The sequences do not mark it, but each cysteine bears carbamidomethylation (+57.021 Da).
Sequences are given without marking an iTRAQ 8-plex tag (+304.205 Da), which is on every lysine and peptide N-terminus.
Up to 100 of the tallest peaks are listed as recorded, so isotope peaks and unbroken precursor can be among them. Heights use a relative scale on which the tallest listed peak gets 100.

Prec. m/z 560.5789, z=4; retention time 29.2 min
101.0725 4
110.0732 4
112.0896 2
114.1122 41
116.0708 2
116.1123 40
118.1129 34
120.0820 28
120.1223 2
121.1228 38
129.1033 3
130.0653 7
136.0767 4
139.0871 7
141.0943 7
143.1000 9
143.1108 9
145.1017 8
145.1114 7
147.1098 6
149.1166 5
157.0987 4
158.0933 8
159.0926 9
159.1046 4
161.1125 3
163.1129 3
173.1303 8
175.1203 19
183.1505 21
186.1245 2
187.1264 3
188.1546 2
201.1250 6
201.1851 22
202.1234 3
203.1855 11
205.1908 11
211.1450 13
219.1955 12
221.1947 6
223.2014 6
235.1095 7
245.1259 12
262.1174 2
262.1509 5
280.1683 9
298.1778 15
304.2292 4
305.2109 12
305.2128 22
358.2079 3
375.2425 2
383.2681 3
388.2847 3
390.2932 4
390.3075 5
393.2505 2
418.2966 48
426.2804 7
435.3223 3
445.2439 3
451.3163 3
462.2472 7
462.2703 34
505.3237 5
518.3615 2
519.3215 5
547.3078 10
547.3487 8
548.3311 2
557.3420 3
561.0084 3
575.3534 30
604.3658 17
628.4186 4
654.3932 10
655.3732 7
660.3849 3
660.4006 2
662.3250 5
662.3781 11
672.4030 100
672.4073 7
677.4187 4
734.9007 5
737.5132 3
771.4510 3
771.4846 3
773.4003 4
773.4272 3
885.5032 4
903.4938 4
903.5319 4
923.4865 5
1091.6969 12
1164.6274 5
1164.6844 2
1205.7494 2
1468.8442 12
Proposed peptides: {"LQGGKDFNVPLSISR": "very high"}
Theoretical neutral mass: 2238.2946 Da
Mass error: -3.6 ppm
Matched intensity: 62%
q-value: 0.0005
Source protein: PDZ and LIM domain protein 7 (PDLIM7, A0ABI7Y8F4)
Position in protein: 18-32
Precursor neutral mass: 2238.286 Da
Stretches of unproven order: Q2-G4, K5-D6
Fragment assignments: 175.1203 -> y1, 262.1509 -> y2, 375.2425 -> y3, 462.2703 -> y4, 575.3534 -> y5, 672.4030 -> y6, 771.4846 -> y7, 885.5032 -> y8, 418.2966 -> b1, 660.4006 -> b4, 604.3658 -> b6^2, 1468.8442 -> b8, 158.0933 -> y1-NH3, 245.1259 -> y2-NH3, 358.2079 -> y3-NH3, 445.2439 -> y4-NH3, 557.3420 -> y5-H2O, 654.3932 -> y6-H2O, 655.3732 -> y6-NH3, 390.3075 -> a1, 518.3615 -> a2, 173.1303 -> LS-CO internal, 183.1505 -> PL-CO internal, 201.1250 -> LS internal, 211.1450 -> PL internal, 262.1174 -> FN internal, 280.1683 -> PLS-H2O internal, 298.1778 -> PLS internal, 547.3487 -> GGK internal, 662.3781 -> GGKD internal, 101.0725 -> Q immonium, 305.2128 -> cleaved tag, 114.1122 -> reporter ion, 116.1123 -> reporter ion, 118.1129 -> reporter ion, 120.1223 -> reporter ion, 121.1228 -> reporter ion

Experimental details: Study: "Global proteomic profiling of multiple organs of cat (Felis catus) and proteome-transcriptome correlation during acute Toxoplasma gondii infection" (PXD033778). The biological source of the sample is Felis catus. Recorded for this sample: time: 7 days post-infection. Proteolytic enzyme: trypsin. Source instrument: TripleTOF 5600.